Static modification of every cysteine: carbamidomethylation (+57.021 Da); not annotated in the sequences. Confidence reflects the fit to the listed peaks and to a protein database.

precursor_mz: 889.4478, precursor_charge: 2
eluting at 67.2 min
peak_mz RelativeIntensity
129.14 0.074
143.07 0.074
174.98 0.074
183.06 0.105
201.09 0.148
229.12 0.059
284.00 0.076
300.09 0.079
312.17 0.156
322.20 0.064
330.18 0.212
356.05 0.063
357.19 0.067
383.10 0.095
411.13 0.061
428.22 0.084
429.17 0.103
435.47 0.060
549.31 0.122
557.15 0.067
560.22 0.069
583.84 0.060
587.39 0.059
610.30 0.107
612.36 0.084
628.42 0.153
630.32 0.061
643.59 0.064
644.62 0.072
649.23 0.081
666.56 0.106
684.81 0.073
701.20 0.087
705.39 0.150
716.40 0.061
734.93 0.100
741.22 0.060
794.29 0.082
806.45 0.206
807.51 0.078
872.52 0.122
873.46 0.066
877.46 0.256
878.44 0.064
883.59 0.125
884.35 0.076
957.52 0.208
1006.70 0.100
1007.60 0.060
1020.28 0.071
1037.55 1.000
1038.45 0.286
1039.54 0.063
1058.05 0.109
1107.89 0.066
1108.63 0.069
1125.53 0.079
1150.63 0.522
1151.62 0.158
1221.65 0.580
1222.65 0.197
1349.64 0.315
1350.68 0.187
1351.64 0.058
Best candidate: Q(deam)AEVQAICATGVNLFR (0.99)
Elemental formula: C76H124N22O25S; Cleavages seen: 13 of 15; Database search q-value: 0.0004; Residues the ladder does not order: Q1-A2, G11-V12
Annotation:
174.98	y1+
183.06	b2-H2O+
201.09	b2+
312.17	b3-H2O+
322.20	y2+
330.18	b3+
411.13	b4-H2O+
429.17	b4+
435.47	y3+
549.31	y4+
557.15	b5+
610.30	b6-H2O+
628.42	b6+
630.32	y5-H2O+
666.56	y12-H2O++
705.39	y6+
806.45	y7+
807.51	y7+ isotope
877.46	y8+
878.44	y8+ isotope
1037.55	y9+
1038.45	y9+ isotope
1150.63	y10+
1151.62	y10+ isotope
1221.65	y11+
1222.65	y11+ isotope
1349.64	y12+
1350.68	y12+ isotope

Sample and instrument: The proteins were cleaved with trypsin. Run on Orbitrap Fusion, fragmented with HCD. MS2 resolution: low (0.5 m/z tolerance).